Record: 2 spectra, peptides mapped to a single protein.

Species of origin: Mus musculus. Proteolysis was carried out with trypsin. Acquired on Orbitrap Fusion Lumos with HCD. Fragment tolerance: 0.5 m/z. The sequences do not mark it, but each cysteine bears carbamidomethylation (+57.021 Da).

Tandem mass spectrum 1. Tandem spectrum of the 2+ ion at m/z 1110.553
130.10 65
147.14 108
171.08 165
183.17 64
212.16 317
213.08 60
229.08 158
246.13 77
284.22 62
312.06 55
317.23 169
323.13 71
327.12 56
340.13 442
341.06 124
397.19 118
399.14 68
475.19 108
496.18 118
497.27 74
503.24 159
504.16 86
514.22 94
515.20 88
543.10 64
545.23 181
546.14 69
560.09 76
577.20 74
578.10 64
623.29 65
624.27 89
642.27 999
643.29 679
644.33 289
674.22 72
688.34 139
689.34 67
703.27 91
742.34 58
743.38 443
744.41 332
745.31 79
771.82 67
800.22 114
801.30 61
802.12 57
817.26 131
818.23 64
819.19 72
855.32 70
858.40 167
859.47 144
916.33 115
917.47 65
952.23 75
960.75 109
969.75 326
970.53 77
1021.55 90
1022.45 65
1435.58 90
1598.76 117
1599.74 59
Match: GLLPNQYGQEVYDTPPMAVK
Posterior probability: 99%
Close rivals: none
Peak assignments:
| m/z | ion |
|---|---|
| 130.10 | y_1-17 |
| 147.14 | y_1 |
| 171.08 | b_2 |
| 229.08 | y_2-17 |
| 246.13 | y_2 |
| 284.22 | b_3 |
| 317.23 | y_3 |
| 545.23 | y_5 |
| 546.14 | y_5 M+1 |
| 623.29 | b_6 |
| 624.27 | y_6-18 |
| 642.27 | y_6 |
| 743.38 | y_7 |
| 858.40 | y_8 |
| 1021.55 | y_9 |
| 1022.45 | y_9 M+1 |

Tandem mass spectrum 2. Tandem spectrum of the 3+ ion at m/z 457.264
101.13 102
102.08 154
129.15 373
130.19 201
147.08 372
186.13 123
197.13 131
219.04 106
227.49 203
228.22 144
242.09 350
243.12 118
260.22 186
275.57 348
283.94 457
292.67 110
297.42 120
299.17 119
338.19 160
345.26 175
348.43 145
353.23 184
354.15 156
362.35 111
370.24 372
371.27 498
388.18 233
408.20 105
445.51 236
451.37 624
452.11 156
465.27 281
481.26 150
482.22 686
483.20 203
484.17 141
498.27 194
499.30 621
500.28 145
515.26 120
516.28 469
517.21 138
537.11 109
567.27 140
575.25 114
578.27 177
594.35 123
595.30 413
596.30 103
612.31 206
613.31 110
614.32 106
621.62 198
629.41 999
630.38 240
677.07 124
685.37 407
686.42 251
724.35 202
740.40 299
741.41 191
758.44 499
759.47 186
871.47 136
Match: QGKGQLELQQLK
Posterior probability: 99%
Close rivals: none
Peak assignments:
| m/z | ion |
|---|---|
| 101.13 | a_1 |
| 129.15 | y_1-18 |
| 147.08 | y_1 |
| 186.13 | b_2 or b_4(2+) |
| 242.09 | y_2-18 |
| 260.22 | y_2 |
| 353.23 | b_4-18 |
| 362.35 | b_7-18(2+) |
| 370.24 | y_3-18 |
| 371.27 | b_7(2+) or b_4 |
| 388.18 | y_3 |
| 451.37 | p-18(3+) |
| 481.26 | b_5-18 |
| 482.22 | b_5-17 |
| 483.20 | b_5-17 M+1 |
| 498.27 | y_4-18 |
| 499.30 | b_5 |
| 516.28 | y_4 |
| 517.21 | y_4 M+1 |
| 594.35 | b_6-18 |
| 621.62 | y_11(2+) |
| 629.41 | y_5 |
| 630.38 | y_5 M+1 |
| 758.44 | y_6 |
| 759.47 | y_6 M+1 |
| 871.47 | y_7 |

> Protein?
Breast cancer anti-estrogen resistance protein 1 (Bcar1, Q61140).

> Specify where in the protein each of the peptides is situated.
GLLPNQYGQEVYDTPPMAVK (260-279), QGKGQLELQQLK (695-706).

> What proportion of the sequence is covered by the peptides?
Of 874 residues, they cover 32 (4%).